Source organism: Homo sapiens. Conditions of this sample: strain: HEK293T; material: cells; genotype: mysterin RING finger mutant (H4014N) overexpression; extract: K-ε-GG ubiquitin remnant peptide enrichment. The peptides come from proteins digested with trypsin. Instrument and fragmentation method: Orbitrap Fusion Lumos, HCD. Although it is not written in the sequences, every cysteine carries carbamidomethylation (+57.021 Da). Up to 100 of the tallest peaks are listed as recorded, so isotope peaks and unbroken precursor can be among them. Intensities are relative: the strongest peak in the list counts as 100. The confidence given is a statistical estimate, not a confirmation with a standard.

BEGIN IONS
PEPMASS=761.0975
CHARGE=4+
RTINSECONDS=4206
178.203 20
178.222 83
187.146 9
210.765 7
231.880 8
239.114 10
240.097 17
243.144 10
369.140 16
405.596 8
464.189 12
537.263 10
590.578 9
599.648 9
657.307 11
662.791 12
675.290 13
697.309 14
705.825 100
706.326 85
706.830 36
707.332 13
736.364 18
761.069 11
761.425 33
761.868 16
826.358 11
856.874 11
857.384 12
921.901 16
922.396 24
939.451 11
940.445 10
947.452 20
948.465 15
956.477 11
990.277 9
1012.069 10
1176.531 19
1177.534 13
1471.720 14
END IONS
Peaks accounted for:
b2-H2O	239.11
b2-NH3	240.10
b3-NH3	369.14
internal DPHN	464.19
y5	537.26
y12++	657.31
internal K[GG]MWD	675.29
b6-H2O	697.31
y13++	705.83
y13++ isotope	706.33
y13++ 2nd isotope	706.83
y13++ 3rd isotope	707.33
y7	736.36
b7-H2O	826.36
y16++	921.90
y16++ isotope	922.40
b8-H2O	939.45
y9	947.45
y11	1176.53
y11 isotope	1177.53
Match: QQEVETELK[GG]MWDPHNDPNAQGDAFK
Estimated confidence: 90%
Mods: a diglycine remnant of ubiquitin on K9
Formula: C130H193N37O46S
Precursor error: -0.4 ppm
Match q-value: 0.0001
From protein: U1 small nuclear ribonucleoprotein 70 kDa (SNRNP70, P08621)
Location: 79-103
Precursor neutral mass: 3040.361 Da